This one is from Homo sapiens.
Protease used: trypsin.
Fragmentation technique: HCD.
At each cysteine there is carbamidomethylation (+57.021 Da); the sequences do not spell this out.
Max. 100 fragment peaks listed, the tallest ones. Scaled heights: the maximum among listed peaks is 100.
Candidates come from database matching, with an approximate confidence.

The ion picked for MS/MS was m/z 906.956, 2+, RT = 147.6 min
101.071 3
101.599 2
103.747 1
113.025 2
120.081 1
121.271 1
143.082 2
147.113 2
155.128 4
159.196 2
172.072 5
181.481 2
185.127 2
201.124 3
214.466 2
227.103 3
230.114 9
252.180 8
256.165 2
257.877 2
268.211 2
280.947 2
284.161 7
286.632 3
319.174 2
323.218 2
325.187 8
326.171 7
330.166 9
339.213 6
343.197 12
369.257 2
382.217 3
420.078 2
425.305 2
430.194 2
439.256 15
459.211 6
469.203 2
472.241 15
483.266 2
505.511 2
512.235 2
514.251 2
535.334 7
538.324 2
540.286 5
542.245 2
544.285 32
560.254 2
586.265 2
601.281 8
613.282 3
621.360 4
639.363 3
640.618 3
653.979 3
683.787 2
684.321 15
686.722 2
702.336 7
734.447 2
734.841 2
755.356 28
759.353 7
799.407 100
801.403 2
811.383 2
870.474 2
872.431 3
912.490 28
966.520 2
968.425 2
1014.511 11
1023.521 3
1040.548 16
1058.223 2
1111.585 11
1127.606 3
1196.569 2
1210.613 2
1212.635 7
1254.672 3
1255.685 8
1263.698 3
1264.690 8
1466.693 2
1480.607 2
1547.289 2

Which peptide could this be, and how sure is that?
[Carbamyl]-VSLEETAQLPSAPQGSR, firm

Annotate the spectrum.
imm(Q) = 101.071 | b1 = 143.082 | internal SL = 201.124 | b2 = 230.114 | y3 = 319.174 | b3-H2O = 325.187 | internal SLE = 330.166 | b3 = 343.197 | internal ETAQ = 430.194 | internal SLEE = 459.211 | b4 = 472.241 | y5 = 544.285 | b5 = 601.281 | b6-H2O = 684.321 | b6 = 702.336 | b7-H2O = 755.356 | y8 = 799.407 | y9 = 912.490 | b9 = 1014.511 | y10-NH3 = 1023.521 | y10 = 1040.548 | y12 = 1212.635

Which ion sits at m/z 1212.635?
The annotation at m/z 1212.635 is y12, which stands for the last 12 residues (TAQLPSAPQGSR), charge 1+.

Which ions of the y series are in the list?
y3, y5, y8, y9, y10 and y12.